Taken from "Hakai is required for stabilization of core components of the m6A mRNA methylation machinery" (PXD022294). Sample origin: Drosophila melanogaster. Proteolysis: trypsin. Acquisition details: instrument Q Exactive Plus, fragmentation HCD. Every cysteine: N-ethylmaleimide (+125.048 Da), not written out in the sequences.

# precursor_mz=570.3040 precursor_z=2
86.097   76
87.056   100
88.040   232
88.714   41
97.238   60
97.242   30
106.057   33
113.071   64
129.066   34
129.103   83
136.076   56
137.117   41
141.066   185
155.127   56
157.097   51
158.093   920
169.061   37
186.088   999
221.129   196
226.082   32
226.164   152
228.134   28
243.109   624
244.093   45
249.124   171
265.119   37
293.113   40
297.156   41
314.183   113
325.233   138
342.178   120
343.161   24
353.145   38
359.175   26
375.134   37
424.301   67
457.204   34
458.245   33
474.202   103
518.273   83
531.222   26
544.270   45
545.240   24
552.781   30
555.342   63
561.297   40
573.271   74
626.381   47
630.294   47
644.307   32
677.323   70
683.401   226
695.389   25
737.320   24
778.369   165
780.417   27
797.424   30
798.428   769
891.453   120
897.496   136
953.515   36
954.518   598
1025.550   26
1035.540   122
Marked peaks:
a1 87.056
Imm-D 88.040
int AG 129.066
int GV-CO 129.103
y1-H2O 137.117
y1 155.127
int GV 157.097
a2 158.093
b2-NH3 169.061
b2 186.088
b3-NH3 226.082
y2 226.164
int AGV 228.134
b3 243.109
int DGA 244.093
a4 314.183
y3 325.233
b4 342.178
int AGVD 343.161
int GAMV 359.175
int DGAM 375.134
y4 424.301
b5 457.204
y5 555.342
p-H2O^2 561.297
y6 626.381
y7 683.401
y8-H2O 780.417
y8 798.428
y9 897.496
y10 954.518
y11 1025.550
Rank 1: NAGVDGAMVVAK[Label:13C(6)15N(2)]
Match probability: 0.99
Mass error: +3.4 ppm
Bonds covered: 11 of 11